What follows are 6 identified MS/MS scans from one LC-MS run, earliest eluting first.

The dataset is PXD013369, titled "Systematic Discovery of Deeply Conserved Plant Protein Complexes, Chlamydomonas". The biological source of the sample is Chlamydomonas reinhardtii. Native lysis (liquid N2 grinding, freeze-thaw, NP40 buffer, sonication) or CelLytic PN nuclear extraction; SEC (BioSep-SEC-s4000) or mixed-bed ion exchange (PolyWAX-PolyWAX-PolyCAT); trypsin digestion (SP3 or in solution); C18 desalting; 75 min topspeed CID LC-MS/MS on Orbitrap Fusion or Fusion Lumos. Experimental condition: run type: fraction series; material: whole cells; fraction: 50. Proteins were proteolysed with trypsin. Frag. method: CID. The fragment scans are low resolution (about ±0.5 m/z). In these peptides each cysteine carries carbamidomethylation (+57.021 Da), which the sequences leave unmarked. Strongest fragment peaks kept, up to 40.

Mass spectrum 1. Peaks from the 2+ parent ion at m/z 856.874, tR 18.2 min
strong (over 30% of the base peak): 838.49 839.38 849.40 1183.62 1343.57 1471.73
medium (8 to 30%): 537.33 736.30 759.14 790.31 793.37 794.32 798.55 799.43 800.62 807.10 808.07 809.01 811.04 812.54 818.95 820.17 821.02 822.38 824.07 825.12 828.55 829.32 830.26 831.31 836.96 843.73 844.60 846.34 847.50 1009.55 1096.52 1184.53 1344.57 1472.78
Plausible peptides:
1) LQGACSSCPSQSATMK 99%
Monoisotopic mass: 1711.7328 Da; Protein: NIF system FeS cluster assembly NifU C-terminal domain-containing protein (CHLRE_17g710800v5, A0A2K3CPL6); Species: Chlamydomonas reinhardtii; Neutral mass: 1711.733 Da; Residues the ladder does not order: G3-A4, P9-Q11, S12-K16
Fragment ions:
y8 849.40
y11 1183.62
y14 1471.73
y12 1343.57
y9 1009.55
y10 1096.52
y14^2 736.30
y14+i 1472.78
b8-H2O 846.34
y15^2 800.62
y5 537.33
y11+i 1184.53
y12+i 1344.57

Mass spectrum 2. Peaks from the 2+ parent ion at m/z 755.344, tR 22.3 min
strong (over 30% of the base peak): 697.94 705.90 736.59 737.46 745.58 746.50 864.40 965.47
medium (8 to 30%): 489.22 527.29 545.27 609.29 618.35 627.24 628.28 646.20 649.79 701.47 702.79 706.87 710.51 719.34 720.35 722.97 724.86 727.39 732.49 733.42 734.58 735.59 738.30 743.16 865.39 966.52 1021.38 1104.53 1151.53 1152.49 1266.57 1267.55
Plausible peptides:
1) DKDGETPYDVAGSR 99%
Monoisotopic mass: 1508.6743 Da; Protein: Uncharacterized protein (CHLRE_02g099300v5, A0A2K3E268); Species: Chlamydomonas reinhardtii; Neutral mass: 1508.673 Da; Residues the ladder does not order: G4-E5, Y8-D9, V10-R14
Fragment ions:
p-H2O^2 746.50
y8 864.40
y9 965.47
y13^2 697.94
y8+i 865.39
y11 1151.53
y12 1266.57
y5 489.22
b9 1021.38
b6 646.20
y9+i 966.52
y12+i 1267.55
b5 545.27
a6 618.35
b7 743.16
y11+i 1152.49

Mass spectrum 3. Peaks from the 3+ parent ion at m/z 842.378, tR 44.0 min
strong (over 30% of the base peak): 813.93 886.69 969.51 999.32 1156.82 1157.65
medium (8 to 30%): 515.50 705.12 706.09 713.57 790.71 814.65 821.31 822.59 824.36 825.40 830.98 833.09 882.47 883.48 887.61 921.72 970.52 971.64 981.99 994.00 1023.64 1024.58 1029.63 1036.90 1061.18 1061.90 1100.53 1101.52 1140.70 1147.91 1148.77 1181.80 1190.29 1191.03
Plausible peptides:
1) NVGNQATHTDLNCMSCLEYAVK 90%
Monoisotopic mass: 2524.1145 Da; Neutral mass: 2524.112 Da; Residues the ladder does not order: N1-V2, G3-C13, C16-E18, Y19-A20
Fragment ions:
y20^2 1156.82
y8 969.51
y8+i 970.52
b13^2 713.57
y9 1100.53
b21^2 1190.29
y7 882.47
b18^2 1023.64
y9+i 1101.52
b15^2 or b8 822.59
b20^2 1140.70

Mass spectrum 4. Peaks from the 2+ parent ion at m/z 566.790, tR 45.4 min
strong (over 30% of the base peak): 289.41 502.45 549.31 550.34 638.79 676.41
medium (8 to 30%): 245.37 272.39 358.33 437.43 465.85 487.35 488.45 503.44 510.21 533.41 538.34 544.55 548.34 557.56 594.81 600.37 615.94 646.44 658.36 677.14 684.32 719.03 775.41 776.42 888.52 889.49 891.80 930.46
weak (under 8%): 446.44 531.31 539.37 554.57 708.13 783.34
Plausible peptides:
1) DELELSALDK 99%
Monoisotopic mass: 1131.5659 Da; Protein: Obg-like ATPase 1 (CHLRE_13g562150v5, A0A2K3CYZ7); Species: Chlamydomonas reinhardtii; Neutral mass: 1131.565 Da; Residues the ladder does not order: D1-E2, A7-K10
Fragment ions:
y8 888.52
y7 775.41
y6 646.44
y5 533.41
b2 245.37
b4 487.35
y8+i 889.49
y7+i 776.42
b3 358.33
b5 600.37
y4 446.44

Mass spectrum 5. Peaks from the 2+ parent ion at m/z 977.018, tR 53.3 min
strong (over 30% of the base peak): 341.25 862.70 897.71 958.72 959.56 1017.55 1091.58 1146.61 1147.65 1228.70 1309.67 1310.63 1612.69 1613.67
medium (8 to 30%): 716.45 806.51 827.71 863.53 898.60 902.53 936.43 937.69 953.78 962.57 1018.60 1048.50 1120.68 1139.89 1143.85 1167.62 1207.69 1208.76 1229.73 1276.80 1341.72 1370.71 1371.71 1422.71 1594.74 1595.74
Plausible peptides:
1) VALAEQLHDAVETITSQK 90%
Monoisotopic mass: 1952.0215 Da; Protein: CBM20 domain-containing protein (CHLRE_09g394621v5, A0A2K3DEH1); Species: Chlamydomonas reinhardtii; Neutral mass: 1952.021 Da; Residues the ladder does not order: V1-Q6, D9-A10, T13-K18
Fragment ions:
y11 1228.70
y10 1091.58
b8 862.70
y11+i 1229.73
y12 1341.72
b8+i 863.53
b10 1048.50
b12 1276.80
y7 806.51

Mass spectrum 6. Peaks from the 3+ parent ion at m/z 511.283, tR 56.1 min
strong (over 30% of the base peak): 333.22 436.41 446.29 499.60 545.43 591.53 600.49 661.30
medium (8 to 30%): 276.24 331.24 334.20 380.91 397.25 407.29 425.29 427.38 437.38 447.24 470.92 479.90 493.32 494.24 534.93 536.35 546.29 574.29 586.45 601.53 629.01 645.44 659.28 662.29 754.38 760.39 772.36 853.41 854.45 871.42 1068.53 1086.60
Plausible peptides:
1) ELSLSEIVSQIGTR 99%
Monoisotopic mass: 1530.8253 Da; Protein: superoxide dismutase (MSD3, A8J3M8); Species: Chlamydomonas reinhardtii; Neutral mass: 1530.827 Da; Residues the ladder does not order: E1-L2, S3-L4, S5-E6, T13-R14
Fragment ions:
y3 333.22
b11^2 600.49
y6 661.30
y10^2 545.43
y4 446.29
b8^2 436.41
b11-H2O^2 591.53
y7^2 380.91
b4-H2O 425.29
b7 772.36
b12^2 629.01
b7-H2O 754.38
y6^2 331.24
b9^2 479.90
y5 574.29
b8-H2O 853.41
y10-H2O^2 536.35
y6+i 662.29
b8-H2O^2 427.38
b10 1086.60
b8 871.42
y12^2 645.44
y2 276.24
y4+i 447.24
b9-H2O^2 470.92
b10-H2O^2 534.93
y7 760.39
b10-H2O 1068.53
b6 659.28
b8-H2O+i 854.45